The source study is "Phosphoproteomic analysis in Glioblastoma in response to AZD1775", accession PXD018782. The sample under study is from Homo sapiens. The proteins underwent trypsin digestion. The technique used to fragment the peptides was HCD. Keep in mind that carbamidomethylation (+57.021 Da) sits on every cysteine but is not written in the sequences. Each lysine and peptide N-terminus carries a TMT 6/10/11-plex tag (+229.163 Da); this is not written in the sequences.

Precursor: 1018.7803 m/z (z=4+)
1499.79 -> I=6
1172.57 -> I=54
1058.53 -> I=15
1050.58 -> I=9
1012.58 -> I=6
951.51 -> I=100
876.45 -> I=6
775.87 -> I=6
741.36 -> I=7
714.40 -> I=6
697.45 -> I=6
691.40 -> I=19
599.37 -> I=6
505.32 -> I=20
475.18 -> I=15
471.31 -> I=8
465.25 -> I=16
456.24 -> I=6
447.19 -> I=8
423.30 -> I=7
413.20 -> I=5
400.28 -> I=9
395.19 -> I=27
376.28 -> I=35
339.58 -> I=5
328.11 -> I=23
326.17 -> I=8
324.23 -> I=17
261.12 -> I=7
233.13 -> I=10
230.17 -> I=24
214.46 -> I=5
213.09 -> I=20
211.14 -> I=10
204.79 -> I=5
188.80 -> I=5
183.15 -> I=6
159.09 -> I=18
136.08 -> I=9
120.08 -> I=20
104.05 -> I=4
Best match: AVAQDNTENPDLSIIWIDPDDFPLLVPYWEK
Confidence: 90%
Precursor mass error: -0.0 ppm
Intensity explained: 80%
Bond coverage: 11 of 30
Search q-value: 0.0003
From protein: Calsequestrin-1 (CASQ1, P31415)
Residues: 305-335
Taxon: Homo sapiens
Measured neutral mass: 4071.092 Da
Residues whose order the peaks leave open: A1-V2, N6-E8, P10-L25, P27-Y28
Identified fragments: 120.08 is immonium F; 136.08 is immonium Y; 159.09 is immonium W; 183.15 is int PL-CO; 211.14 is int PL; 213.09 is int PD; 230.17 is whole tag; 233.13 is int PY-CO; 261.12 is int PY; 324.23 is int PLL; 326.17 is int PDL; 328.11 is int DPD; 376.28 is y(1); 400.28 is b(2); 413.20 is int PDLS; 423.30 is int PLLV; 471.31 is b(3); 475.18 is int PDDF; 505.32 is y(2); 599.37 is b(4); 691.40 is y(3); 714.40 is b(5); 951.51 is y(5); 1050.58 is y(6); 1058.53 is b(8); 1172.57 is b(9)